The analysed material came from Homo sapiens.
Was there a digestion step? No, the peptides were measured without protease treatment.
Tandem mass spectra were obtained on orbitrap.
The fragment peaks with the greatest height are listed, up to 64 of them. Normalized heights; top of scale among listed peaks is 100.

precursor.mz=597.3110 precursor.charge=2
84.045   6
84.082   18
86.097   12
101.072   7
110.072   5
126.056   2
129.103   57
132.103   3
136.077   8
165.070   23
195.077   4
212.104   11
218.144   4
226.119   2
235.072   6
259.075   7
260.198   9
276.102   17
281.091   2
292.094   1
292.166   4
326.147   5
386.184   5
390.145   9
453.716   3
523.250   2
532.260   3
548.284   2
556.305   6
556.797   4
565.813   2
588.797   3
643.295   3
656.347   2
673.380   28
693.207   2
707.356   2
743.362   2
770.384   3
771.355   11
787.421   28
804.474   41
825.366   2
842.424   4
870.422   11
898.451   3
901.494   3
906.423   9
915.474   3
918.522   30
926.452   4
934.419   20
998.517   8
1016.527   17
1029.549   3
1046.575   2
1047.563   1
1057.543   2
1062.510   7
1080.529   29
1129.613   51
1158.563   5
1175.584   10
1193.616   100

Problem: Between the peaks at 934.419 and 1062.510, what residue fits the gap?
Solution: The spacing comes out at 128.091. That corresponds to lysine (K), residue mass 128.095.

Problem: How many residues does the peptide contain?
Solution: The peptide has 9 residues.

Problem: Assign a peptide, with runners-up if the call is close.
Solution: {"M[Oxidation]QNPRQYKI": 0.99}

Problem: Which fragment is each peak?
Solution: y1 at 132.103; y2 at 260.198; y6 at 804.474; y7 at 918.522; y8 at 1046.575; b2 at 276.102; b3 at 390.145; b5 at 643.295; b6 at 771.355; b6++ at 386.184; b7 at 934.419; b8 at 1062.510; y7-NH3 at 901.494; y8-NH3 at 1029.549; b2-CH4SO at 212.104; b2-NH3 at 259.075; b3-CH4SO at 326.147; b6-CH4SO at 707.356; b7-CH4SO at 870.422; b8-CH4SO at 998.517; b8-NH3++ at 523.250; a6 at 743.362; a7 at 906.423; prec-NH3++ at 588.797; prec at 1193.616; int(PRQYK) at 673.380; immonium Q-NH3 at 84.045; immonium K-NH3 at 84.082; immonium L/I at 86.097; immonium Q at 101.072; immonium Y at 136.077

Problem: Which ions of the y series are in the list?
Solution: y1, y2, y6, y7 and y8.

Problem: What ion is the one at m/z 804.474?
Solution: Peak m/z 804.474 -> y6: the last 6 residues (PRQYKI), charge 1+.

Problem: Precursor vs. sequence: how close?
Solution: The error is +4.3 ppm relative to the theoretical m/z of 597.3084.